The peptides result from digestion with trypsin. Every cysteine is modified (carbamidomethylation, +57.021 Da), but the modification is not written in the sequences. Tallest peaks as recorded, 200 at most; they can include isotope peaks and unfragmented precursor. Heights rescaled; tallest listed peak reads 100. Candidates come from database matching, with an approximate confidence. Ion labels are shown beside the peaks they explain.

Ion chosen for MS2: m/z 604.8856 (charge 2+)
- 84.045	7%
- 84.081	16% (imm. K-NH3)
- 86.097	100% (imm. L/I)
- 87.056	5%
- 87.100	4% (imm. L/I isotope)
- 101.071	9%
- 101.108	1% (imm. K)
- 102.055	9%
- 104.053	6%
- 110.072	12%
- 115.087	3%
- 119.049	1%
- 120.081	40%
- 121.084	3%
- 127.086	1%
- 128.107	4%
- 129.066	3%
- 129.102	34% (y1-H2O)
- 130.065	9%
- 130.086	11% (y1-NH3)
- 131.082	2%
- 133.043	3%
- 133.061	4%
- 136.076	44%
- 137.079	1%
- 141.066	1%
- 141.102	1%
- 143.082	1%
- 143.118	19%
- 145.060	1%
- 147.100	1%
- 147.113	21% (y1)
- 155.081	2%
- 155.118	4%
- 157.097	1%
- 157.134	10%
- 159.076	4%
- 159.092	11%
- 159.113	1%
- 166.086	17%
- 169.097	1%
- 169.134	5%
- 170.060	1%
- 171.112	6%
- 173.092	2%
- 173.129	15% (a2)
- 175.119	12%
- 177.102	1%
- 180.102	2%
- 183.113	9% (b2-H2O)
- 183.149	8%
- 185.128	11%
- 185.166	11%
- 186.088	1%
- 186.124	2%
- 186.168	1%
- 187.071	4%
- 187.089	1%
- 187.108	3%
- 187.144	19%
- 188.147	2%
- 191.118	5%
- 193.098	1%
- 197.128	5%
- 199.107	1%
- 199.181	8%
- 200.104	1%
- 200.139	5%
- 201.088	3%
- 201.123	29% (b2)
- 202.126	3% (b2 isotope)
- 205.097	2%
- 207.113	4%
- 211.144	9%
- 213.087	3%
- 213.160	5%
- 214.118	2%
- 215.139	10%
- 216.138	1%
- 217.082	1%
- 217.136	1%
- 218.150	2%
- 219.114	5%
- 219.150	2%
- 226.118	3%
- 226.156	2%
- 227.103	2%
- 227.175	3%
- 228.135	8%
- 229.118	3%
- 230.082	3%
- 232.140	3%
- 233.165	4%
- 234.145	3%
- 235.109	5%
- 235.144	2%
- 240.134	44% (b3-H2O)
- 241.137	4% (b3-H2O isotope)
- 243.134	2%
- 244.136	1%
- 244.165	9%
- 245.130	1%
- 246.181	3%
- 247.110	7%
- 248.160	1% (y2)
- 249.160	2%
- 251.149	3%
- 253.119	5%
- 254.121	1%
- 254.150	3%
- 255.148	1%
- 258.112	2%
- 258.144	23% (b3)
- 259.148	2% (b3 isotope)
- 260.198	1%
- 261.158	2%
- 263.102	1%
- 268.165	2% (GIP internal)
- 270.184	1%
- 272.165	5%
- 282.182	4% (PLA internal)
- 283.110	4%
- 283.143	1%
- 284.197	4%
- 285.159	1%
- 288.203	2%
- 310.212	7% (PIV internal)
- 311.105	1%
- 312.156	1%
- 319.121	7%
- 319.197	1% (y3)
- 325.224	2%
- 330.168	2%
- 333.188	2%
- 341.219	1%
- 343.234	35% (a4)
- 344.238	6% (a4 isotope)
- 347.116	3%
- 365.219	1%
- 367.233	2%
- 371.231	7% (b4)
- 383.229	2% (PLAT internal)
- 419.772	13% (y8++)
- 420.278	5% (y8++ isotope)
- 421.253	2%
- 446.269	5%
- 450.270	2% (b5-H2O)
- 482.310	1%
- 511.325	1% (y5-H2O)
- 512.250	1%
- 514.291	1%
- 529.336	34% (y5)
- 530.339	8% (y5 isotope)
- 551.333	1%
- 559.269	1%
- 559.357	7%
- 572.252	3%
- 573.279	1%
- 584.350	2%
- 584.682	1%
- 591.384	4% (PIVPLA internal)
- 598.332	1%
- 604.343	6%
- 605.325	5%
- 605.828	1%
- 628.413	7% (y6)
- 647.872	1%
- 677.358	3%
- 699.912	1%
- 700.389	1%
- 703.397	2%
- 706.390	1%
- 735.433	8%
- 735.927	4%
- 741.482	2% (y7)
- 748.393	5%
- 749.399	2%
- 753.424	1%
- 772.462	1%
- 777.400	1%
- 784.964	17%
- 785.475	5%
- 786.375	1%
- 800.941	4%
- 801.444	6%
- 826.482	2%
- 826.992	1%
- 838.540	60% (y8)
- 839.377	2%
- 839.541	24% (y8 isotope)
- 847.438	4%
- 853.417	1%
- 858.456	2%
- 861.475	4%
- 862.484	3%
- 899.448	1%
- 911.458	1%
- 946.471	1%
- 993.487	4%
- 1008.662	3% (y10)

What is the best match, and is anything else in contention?
  VTGIPIVPLATK (confidence 98%)

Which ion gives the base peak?
m/z 86.097 represents imm. L/I, namely the immonium ion of leucine or isoleucine.